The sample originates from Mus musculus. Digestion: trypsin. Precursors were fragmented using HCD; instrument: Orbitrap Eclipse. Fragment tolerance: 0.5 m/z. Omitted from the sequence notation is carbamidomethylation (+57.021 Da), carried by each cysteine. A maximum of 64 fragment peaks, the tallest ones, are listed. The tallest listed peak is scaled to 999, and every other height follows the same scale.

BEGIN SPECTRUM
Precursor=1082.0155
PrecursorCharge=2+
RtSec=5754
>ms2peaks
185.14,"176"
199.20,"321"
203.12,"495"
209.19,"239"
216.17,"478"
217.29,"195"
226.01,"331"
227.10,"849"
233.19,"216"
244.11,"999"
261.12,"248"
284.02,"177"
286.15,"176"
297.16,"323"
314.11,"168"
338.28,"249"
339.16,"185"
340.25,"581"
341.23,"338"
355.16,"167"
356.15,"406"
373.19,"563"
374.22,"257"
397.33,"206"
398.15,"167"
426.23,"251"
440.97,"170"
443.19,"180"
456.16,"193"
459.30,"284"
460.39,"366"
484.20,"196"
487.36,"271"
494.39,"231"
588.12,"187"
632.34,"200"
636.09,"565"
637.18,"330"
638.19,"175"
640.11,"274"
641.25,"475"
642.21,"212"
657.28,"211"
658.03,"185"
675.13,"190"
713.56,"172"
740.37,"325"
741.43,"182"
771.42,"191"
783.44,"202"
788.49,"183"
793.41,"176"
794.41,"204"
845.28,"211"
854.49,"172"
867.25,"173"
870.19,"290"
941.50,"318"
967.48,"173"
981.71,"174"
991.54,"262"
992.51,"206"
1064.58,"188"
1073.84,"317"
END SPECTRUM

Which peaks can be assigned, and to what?
b2 at 244.11, b2-NH3 at 227.10, b3 at 373.19, a2 at 216.17, b3-NH3 at 356.15, b4 at 460.39, y2 at 297.16, y8 at 991.54, b6-H2O at 657.28, y8 isotope at 992.51, y6 at 783.44, b7-NH3 at 771.42, b7 or y13++ at 788.49, b4-NH3 at 443.19, y7 at 854.49, b3-H2O at 355.16

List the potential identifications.
NEESQSIVWVHAFPELFM (confidence 0.99)

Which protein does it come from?
Ataxin-10 (Atxn10, P28658), residues 146 to 163.

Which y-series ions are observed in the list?
y2, y6, y7 and y8.